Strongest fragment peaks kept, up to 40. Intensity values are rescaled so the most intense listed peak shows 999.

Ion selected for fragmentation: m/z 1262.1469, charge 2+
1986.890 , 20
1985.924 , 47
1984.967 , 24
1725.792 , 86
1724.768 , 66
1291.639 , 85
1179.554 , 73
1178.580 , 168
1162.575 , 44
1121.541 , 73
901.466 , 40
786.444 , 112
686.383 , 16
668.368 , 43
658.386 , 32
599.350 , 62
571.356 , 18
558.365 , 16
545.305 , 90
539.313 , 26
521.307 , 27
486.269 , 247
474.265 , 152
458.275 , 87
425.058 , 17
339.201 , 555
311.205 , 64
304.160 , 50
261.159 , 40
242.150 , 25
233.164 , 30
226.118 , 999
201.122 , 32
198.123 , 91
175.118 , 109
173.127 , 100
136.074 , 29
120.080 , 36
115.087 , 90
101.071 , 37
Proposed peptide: TVPQIFIGDNFIGGYDQLAGLER
Probability correct: 99%
Modified residues: none
Formula: C115H175N29O35
Calculated mass: 2522.2805 Da
Precursor mass error: -0.5 ppm
Matched intensity: 55%
Bond coverage: 13 of 22
What each peak is:
175.12: y1
304.16: y2
474.27: y4
545.31: y5
658.39: y6
786.44: y7
901.47: y8
1121.54: y10
1178.58: y11
1291.64: y12
1984.97: y18
201.12: b2
539.31: b5
686.38: b6
521.31: b5-H2O
668.37: b6-H2O
173.13: a2
242.15: int. LAG
339.20: int. PQI
486.27: int. PQIF
599.35: int. PQIFI
101.07: immonium Q
120.08: immonium F
136.07: immonium Y

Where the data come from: Proteolysis was carried out with trypsin. The spectra were recorded on Q Exactive. The peak lists were processed by MaxQuant, which moves fragments of known charge to their 1+ m/z.